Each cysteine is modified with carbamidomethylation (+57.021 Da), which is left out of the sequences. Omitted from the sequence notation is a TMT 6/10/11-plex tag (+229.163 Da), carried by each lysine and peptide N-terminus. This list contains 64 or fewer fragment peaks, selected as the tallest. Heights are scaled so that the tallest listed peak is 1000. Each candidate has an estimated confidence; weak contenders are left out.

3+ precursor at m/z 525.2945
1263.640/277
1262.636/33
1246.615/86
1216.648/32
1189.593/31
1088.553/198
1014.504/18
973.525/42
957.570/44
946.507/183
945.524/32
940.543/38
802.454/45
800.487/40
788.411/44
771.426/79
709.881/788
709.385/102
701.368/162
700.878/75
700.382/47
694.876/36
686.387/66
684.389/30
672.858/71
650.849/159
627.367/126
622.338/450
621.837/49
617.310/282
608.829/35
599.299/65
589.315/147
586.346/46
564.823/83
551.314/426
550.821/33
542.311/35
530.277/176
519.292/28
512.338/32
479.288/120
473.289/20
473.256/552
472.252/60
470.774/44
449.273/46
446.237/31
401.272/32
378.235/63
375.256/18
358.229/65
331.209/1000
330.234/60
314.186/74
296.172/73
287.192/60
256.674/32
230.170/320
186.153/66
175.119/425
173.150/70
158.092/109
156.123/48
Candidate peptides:
- GADGSPGKDGVR | 99%
Mods: only the fixed ones; Chemical formula: C60[13C]8H114N18[15N]2O22; Theoretical neutral mass: 1572.8626 Da; Precursor error: -0.6 ppm; Bonds covered: 9 of 11; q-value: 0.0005; Protein: Collagen alpha-1(I) chain (COL1A1, P02452); Order taken from the database: P6-K8
Ions assigned:
y3	331.209
b3	473.256
b9++	622.338
y9++	551.314
y1	175.119
tag ion	230.170
b5	617.310
b4	530.277
b10++	650.849
a5	589.315
internal PGKD	627.367
y7++	479.288
y1-NH3	158.092
b8++	564.823
b11++ M+1	700.878
y3-NH3	314.186
b2	358.229
b5-H2O	599.299
b1	287.192
a2	330.234
b11++	700.382
y7-NH3++	470.774
y7	957.570
y7-NH3	940.543
y9-H2O++	542.311
y10++	608.829
y10	1216.648
internal PGK	512.338
y4	446.237
internal PGKDG	684.389
parent-H2O+++	519.292
internal KD	473.289

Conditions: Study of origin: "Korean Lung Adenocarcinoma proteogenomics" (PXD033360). Sampled organism(s): Homo sapiens. Conditions of this sample: material: lung tissue; clinical group: never-smoker lung adenocarcinoma without EGFR or ALK alteration; extract: tryptic peptides, high-pH reversed-phase fraction, global proteome; fraction: 7. The proteins underwent trypsin digestion. The fragmentation method was HCD, and the measurements were made on Q Exactive.